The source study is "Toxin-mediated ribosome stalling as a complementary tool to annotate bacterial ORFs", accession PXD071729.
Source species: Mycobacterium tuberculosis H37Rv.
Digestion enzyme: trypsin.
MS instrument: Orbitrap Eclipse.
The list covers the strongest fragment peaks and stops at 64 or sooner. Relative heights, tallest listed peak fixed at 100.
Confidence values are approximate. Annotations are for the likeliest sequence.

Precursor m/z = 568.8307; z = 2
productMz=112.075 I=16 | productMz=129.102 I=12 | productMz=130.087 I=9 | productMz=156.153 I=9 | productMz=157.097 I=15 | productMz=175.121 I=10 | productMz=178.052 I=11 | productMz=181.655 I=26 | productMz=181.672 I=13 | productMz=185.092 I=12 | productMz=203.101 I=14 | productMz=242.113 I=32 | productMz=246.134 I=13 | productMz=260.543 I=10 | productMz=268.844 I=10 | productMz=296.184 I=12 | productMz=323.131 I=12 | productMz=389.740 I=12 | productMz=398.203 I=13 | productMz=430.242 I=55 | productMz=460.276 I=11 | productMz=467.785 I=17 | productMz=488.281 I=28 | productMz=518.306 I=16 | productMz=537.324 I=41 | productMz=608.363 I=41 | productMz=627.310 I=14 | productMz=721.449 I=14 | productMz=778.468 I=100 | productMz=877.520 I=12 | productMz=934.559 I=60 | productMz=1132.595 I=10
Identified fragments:
internal-GV-CO 129.102
internal-GV 157.097
y1 175.121
b2-H2O 185.092
b2 203.101
b3-H2O 242.113
y7(2+) 389.740
b5-H2O 398.203
y9(2+) 467.785
y10(2+) 518.306
y4 537.324
y5 608.363
y6 721.449
y7 778.468
y8 877.520
y9 934.559
Interpretation: TTGVGLAPHKR [almost certain]
Modified residues: none
Formula: C49H85N17O14
Monoisotopic mass: 1135.6462 Da
Mass error: +0.6 ppm
Explained intensity: 62%
Backbone bonds with an ion: 8 of 10
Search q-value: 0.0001
Protein: Probable acyl-CoA dehydrogenase FadE24 (fadE24, P95187)
Position in protein: 24-34
Protein's organism: Mycobacterium tuberculosis
Precursor neutral mass: 1135.647 Da
Stretches of unproven order: P8-K10